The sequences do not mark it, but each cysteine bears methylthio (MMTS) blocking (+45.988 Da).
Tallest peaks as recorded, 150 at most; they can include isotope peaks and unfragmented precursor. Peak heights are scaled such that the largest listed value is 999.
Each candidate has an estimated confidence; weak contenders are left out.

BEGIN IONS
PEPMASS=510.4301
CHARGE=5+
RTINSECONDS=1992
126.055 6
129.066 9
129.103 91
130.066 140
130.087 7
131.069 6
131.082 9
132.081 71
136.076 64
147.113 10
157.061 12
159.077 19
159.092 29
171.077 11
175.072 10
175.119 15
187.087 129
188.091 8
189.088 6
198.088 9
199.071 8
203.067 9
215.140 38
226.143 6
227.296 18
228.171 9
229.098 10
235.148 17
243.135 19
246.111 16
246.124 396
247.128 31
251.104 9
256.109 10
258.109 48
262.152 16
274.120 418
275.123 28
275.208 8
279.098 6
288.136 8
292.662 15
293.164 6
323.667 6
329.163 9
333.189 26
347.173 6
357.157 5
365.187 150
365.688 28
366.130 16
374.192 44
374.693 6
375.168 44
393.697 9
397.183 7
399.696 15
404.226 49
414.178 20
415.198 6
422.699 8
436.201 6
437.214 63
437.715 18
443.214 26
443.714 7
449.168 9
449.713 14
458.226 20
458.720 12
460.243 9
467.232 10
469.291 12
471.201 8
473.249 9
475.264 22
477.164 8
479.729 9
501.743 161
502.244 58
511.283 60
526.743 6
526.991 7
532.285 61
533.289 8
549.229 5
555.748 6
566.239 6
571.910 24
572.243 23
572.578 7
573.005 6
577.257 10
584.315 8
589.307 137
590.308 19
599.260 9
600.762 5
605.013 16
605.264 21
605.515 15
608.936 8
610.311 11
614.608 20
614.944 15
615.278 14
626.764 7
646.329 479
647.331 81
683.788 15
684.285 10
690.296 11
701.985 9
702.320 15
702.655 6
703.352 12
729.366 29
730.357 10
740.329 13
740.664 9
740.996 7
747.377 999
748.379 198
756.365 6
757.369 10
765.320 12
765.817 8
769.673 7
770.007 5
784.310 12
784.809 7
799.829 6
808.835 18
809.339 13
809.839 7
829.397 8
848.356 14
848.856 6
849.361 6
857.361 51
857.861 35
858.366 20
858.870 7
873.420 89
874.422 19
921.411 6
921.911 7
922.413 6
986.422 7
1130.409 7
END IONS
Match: IESDYVKPSYGGHEDDGDDGHKK 0.90
Modifications: none | Chemical formula: C108H158N30O42 | Calculated mass: 2547.1150 Da | Precursor mass error: -0.3 ppm | Bonds covered: 16 of 22 | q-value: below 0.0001
Interpreted peaks: [(129.103, "y1-18"), (130.087, "y1-17"), (136.076, "immonium Y"), (147.113, "y1"), (215.140, "a2"), (235.148, "y4^2+"), (243.135, "b2"), (275.208, "y2"), (292.662, "y5^2+"), (293.164, "y5^2+ isotope"), (436.201, "y8^2+"), (458.226, "b8-17^2+"), (469.291, "y4"), (501.743, "b9-17^2+"), (502.244, "b9-17^2+ isotope"), (549.229, "y10-18^2+"), (571.910, "y16^3+"), (572.243, "y16^3+ isotope"), (572.578, "y16^3+ 2nd isotope"), (584.315, "y5"), (614.608, "y17^3+"), (614.944, "y17^3+ isotope"), (615.278, "y17^3+ 2nd isotope"), (626.764, "y11^2+"), (683.788, "y13^2+"), (684.285, "y13^2+ isotope"), (701.985, "y19^3+"), (702.320, "y19^3+ isotope"), (702.655, "y19^3+ 2nd isotope"), (740.329, "y20^3+"), (740.664, "y20^3+ isotope"), (740.996, "y20^3+ 2nd isotope"), (756.365, "y7"), (765.320, "y14^2+"), (765.817, "y14^2+ isotope"), (799.829, "y15-18^2+"), (808.835, "y15^2+"), (809.339, "y15^2+ isotope"), (809.839, "y15^2+ 2nd isotope"), (848.356, "y16-18^2+"), (848.856, "y16-18^2+ isotope"), (849.361, "y16-18^2+ 2nd isotope"), (857.361, "y16^2+"), (857.861, "y16^2+ isotope"), (858.366, "y16^2+ 2nd isotope"), (858.870, "y16^2+ 3rd isotope"), (921.411, "y17^2+"), (921.911, "y17^2+ isotope"), (922.413, "y17^2+ 2nd isotope"), (986.422, "y9")]

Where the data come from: The specimen is from Arabidopsis thaliana. Sample conditions: strain: Col-0; material: seedlings, 7-day-old; extract: streptavidin pull-down of biotinylated proteins, on-bead trypsin digest. The digestion used trypsin. The instrument was Orbitrap Exploris 480, and the fragmentation method was HCD.